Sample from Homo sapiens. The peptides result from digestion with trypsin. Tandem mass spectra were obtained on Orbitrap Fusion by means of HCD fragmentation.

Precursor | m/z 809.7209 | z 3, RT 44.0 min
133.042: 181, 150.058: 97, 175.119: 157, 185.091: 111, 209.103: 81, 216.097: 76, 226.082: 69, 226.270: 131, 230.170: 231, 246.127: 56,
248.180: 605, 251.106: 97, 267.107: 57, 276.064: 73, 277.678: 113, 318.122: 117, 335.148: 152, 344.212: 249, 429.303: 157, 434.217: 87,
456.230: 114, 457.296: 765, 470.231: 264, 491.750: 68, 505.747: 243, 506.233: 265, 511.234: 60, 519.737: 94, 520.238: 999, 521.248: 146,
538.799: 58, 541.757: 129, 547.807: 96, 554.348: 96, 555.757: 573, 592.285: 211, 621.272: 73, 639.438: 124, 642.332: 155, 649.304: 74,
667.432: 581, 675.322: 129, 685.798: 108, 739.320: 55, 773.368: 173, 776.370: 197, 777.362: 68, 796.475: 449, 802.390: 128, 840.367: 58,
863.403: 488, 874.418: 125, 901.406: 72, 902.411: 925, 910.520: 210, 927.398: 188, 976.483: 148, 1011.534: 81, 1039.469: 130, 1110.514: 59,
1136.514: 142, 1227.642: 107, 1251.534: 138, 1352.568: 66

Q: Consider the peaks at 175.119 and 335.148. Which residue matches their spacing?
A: The gap is 160.029, which matches cysteine (C) with carbamidomethylation, residue mass 160.031.

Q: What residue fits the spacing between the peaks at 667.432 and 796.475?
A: They sit 129.043 apart, and that matches glutamate (E) (residue mass 129.043).

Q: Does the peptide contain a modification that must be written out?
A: Yes. The peptide carries the following: a TMT 6/10/11-plex tag on the N-terminus, carbamidomethylation on C10, oxidation on M14 and carbamidomethylation on C18.

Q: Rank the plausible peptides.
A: (tmt)-NLPIENTTDC(cam)LSTM(ox)ASVC(cam)R [secure]

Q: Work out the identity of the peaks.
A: y(1) 175.119, y(2) 335.148, y(3) 434.217, y(4) 521.248, y(5) 592.285, y(6) 739.320, y(7) 840.367, y(8) 927.398, b(1) 344.212, b(2) 457.296, b(3) 554.348, b(4) 667.432, b(5) 796.475, b(6) 910.520, b(9) 1227.642, y(2)-NH3 318.122, y(6)-CH4SO 675.322, y(7)-CH4SO 776.370, y(8)-CH4SO 863.403, y(9)-CH4SO 976.483, y(10)-CH4SO 1136.514, y(11)-CH4SO 1251.534, a(2) 429.303, a(4) 639.438, immonium C(cam) 133.042, intact tag 230.170